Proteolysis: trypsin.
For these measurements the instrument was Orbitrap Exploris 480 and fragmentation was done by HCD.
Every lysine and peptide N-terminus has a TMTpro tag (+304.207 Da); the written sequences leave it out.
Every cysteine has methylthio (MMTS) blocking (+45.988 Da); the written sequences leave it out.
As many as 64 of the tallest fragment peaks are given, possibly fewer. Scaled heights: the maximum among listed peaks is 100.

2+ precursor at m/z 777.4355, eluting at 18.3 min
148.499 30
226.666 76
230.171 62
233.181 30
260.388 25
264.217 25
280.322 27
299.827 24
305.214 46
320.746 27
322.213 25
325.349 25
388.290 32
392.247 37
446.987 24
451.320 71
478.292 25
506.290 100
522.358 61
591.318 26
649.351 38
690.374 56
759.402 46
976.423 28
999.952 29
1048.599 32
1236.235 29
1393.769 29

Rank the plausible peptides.
SNPSSPSAAK
Confidence: 99%
Lower-ranked matches: none in contention

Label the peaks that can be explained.
b2 = 506.29; y1 = 451.32; y2 = 522.36; b4 = 690.37; cleaved tag = 305.21; b5-H2O = 759.40; b1 = 392.25; y8 = 1048.60; a2 = 478.29

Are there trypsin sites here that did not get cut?
No.

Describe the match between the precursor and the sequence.
Since the calculated m/z is 777.4426, the error works out to -9.1 ppm.

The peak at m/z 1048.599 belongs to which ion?
At m/z 1048.599 the ion is y8, which denotes the last 8 residues (PSSPSAAK), charge 1+.

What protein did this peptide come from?
MRG/MORF4L-binding protein (MRGBP, Q9NV56), residues 191 to 200.